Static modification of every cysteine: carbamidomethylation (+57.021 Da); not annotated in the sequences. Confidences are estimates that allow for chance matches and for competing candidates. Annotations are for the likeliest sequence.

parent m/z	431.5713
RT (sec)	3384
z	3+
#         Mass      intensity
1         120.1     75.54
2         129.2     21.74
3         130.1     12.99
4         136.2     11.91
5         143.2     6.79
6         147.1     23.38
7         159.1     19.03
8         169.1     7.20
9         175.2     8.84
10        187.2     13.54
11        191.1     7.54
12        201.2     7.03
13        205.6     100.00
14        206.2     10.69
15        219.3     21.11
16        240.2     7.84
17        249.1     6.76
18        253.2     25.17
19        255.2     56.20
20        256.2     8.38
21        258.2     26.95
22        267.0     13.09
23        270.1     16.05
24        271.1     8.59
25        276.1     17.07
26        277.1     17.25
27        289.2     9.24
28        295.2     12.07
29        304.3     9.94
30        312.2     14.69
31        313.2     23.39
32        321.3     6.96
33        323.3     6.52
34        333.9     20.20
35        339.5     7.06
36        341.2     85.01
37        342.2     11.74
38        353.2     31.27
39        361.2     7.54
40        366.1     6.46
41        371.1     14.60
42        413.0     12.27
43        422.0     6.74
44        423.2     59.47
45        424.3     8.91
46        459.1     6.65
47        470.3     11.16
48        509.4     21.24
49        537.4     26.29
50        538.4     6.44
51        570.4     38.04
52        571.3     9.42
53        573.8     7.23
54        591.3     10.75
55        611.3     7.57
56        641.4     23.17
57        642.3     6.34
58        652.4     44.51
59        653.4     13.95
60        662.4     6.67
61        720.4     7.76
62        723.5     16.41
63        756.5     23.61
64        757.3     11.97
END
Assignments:
m/z 147.1: y1+ +K
m/z 276.1: y2+ +E
m/z 423.2: y3+ +F
m/z 570.4: y4+ +F
m/z 641.4: y5+ +A
m/z 321.3: y5++
m/z 756.5: y6+ +D
m/z 270.1: b2+ +LR
m/z 341.2: b3+ +A
m/z 537.4: b5+ +PV
m/z 652.4: b6+ +D
m/z 723.5: b7+ +A
m/z 509.4: b9++ +FF
m/z 573.8: b10++ +E
m/z 129.2: y1-H2O+
m/z 258.2: y2-H2O+
m/z 253.2: b2-NH3+
m/z 323.3: b3-H2O+
m/z 353.2: b7-H2O++
m/z 120.1: imm. F
m/z 424.3: y3+ iso1
m/z 538.4: b5+ iso1
m/z 571.3: y4+ iso1
m/z 642.3: y5+ iso1
m/z 653.4: b6+ iso1
m/z 757.3: y6+ iso1
Proposed peptides:
1. LRAPVDAFFEK	99%
Formula: C61H93N15O16
Monoisotopic mass: 1291.6925 Da
Precursor mass error: -0.3 ppm
Share of listed intensity explained: 54%
Backbone bonds with an ion: 8 of 10
Protein's organism: Methylorubrum extorquens
Neutral mass: 1291.692 Da
Order taken from the database: L1-R2, P4-V5

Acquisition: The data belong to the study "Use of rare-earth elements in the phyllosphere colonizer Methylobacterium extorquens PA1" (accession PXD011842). This sample is of Methylorubrum extorquens PA1 origin. Sample details: strain: PA1; material: bacterial cells; setting: in planta (Arabidopsis thaliana phyllosphere). Digestion protease: trypsin. Measured on Orbitrap Fusion (HCD). Expect fragment mass errors of up to 0.5 m/z.